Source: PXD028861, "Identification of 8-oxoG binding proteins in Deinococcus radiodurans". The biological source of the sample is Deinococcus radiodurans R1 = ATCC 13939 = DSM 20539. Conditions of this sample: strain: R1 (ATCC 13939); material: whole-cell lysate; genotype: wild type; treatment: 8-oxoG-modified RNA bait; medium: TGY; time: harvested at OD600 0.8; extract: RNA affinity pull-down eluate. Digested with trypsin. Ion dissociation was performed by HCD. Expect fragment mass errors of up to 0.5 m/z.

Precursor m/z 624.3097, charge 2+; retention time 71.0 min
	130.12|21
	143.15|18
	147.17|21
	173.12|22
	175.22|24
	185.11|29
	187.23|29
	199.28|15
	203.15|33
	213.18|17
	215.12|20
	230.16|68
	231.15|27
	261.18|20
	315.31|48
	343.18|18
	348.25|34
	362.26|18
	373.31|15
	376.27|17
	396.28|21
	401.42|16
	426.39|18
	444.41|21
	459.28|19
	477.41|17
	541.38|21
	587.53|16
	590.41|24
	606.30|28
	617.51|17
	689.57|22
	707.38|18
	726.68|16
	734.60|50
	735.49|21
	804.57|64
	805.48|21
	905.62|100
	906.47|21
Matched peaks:
ion	m/z
y1	147.17
y3	261.18
y4	348.25
y5	477.41
y6	590.41
y7	689.57
y8	804.57
y9	905.62
b2	173.12
b3	230.16
b4	343.18
y1-NH3	130.12
y2-NH3	187.23
y5-H2O	459.28
b3-NH3	213.18
b6-H2O	541.38
a4	315.31
b5 or y9-H2O²⁺	444.41
y8 iso1	805.48
y9 iso1	906.47
Top hit: N[Deamidated]GGLTDVIESGGK
Confidence in the match: confident
Not ruled out: -
Modifications: deamidation on N1
Calculated mass: 1246.6041 Da
Error: +0.6 ppm
Bonds covered: 10 of 12
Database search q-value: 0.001
Source protein: peptidylprolyl isomerase (DR_0071, Q9RY79)
Protein positions: 281-293
Measured neutral mass: 1246.605 Da
Order not shown by the fragments: N1-G2